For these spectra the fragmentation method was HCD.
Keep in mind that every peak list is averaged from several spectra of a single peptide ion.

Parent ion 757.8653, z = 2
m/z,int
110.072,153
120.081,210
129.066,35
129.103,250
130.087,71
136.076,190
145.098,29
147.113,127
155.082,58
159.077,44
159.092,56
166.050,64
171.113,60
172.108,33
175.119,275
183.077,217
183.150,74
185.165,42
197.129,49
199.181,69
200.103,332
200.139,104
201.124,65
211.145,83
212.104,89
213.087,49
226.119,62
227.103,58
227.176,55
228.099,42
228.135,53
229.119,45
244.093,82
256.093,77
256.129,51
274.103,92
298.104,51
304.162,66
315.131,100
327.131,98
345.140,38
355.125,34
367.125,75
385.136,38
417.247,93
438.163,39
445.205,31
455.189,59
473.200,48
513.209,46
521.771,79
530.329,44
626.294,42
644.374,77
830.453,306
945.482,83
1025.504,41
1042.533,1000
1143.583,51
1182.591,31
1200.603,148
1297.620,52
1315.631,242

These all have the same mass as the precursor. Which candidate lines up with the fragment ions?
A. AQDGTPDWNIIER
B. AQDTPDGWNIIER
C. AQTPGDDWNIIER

Option A: AQDGTPDWNIIER. Counting the matched b and y ions gives 15 for A, 10 for B and 9 for C.

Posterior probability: 99%
Peak identities: 1042.53: y8 | 200.10: b2 | 830.45: y6 | 175.12: y1 | 1315.63: y11 | 183.08: b2-NH3 | 1200.60: y10 | 200.14: internal NI-CO | 315.13: b3 | 417.25: y3 | 274.10: internal DGT | 945.48: y7 | 244.09: internal QD | 521.77: y8++ | 644.37: y5 | 256.09: internal DGT-H2O | 199.18: internal II-CO | 304.16: y2 | 455.19: b5-H2O | 159.09: imm. W | 227.18: internal II | 228.14: internal NI | 1297.62: y11-H2O | 256.13: internal GTP | 1143.58: y9 | 298.10: b3-NH3 | 213.09: internal PD | 473.20: b5 | 513.21: internal PDWN | 159.08: internal GT | 530.33: y4 | 626.29: internal PDWNI | 1025.50: y8-NH3 | 355.13: b4-NH3 | 172.11: a2 | 445.21: a5 | 1182.59: y10-H2O